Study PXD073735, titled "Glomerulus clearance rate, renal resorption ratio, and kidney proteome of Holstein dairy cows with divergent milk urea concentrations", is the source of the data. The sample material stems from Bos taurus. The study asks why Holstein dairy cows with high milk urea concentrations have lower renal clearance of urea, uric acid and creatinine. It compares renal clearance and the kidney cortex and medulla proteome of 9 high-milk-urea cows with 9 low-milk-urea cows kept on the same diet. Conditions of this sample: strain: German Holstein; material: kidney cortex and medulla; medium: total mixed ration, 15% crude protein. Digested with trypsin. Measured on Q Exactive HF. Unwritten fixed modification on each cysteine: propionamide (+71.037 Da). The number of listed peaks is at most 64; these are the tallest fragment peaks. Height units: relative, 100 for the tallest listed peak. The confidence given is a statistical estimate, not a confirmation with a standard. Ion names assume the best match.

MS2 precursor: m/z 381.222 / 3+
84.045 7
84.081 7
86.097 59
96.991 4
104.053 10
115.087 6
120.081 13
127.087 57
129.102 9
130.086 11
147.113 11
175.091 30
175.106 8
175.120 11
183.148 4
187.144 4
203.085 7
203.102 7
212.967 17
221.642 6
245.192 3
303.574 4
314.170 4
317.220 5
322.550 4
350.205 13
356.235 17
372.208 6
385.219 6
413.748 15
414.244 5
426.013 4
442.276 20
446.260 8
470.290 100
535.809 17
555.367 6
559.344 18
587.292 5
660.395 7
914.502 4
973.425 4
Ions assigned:
470.290  y8(2+)
86.097  imm(L/I)
175.091  a2
442.276  y4
535.809  y9(2+)
356.235  y6(2+)
413.748  y7(2+)
175.120  y1
104.053  imm(M)
203.085  b2
385.219  internal LDR
221.642  y4(2+)
587.292  b5
Proposed peptide: AMLDRIPLGR
Conf.: firm, 99%
PTMs: none
Formula: C49H88N16O13S
Theoretical neutral mass: 1140.6437 Da
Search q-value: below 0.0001
Protein match: L-xylulose reductase (DCXR, Q1JP75)
Protein positions: 199-208